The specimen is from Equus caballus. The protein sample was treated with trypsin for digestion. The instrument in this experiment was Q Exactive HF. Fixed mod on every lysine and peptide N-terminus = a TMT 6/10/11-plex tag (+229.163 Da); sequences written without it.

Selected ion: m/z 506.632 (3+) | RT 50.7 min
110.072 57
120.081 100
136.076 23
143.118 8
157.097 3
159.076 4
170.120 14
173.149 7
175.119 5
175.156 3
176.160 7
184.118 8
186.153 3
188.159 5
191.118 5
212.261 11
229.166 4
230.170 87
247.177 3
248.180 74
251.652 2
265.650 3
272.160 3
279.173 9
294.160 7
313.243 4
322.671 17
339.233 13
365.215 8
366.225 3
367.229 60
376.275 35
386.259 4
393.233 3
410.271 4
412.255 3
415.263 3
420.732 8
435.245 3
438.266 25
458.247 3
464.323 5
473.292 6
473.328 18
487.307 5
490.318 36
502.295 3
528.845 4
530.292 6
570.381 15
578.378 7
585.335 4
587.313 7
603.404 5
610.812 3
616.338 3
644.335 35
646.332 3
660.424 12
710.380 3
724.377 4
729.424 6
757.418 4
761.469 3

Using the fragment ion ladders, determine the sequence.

In neutral form, the 3+ precursor at m/z 506.632 has a mass of 1516.874 Da.

The y-ion series, read from the C-terminus, with a start of 19.018 (water plus a proton):
y1 376.275: +357.257 = K(+229.16)
y2 490.318: +114.043 = N
y3 603.404: +113.086 = L/I
y4 660.424: +57.020 = G
y5 761.469: +101.045 = T
From the end of the y ladder to the whole peptide (MH+): 756.41 = an open gap

b ladder, starting at 1.007 for a proton, read from the N-terminus:
b1 367.229: +366.222 = H with the terminal +229.16
b2 530.292: +163.063 = Y
b3 587.313: +57.021 = G
b4 644.335: +57.022 = G
b5 757.418: +113.083 = L/I

Matched to HYGGLTGLNK, 1516.877 Da calc. The mass differences alone cannot distinguish L from I.

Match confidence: confident
Annotation:
376.275  y1
490.318  y2
603.404  y3
660.424  y4
761.469  y5
367.229  b1
184.118  b1^2+
530.292  b2
265.650  b2^2+
587.313  b3
294.160  b3^2+
644.335  b4
322.671  b4^2+
757.418  b5
458.247  b7^2+
473.292  y2-NH3
420.732  b6-H2O^2+
339.233  a1
502.295  a2
616.338  a4
729.424  a5
159.076  TG internal
272.160  GLT internal
110.072  immonium H
136.076  immonium Y
230.170  cleaved tag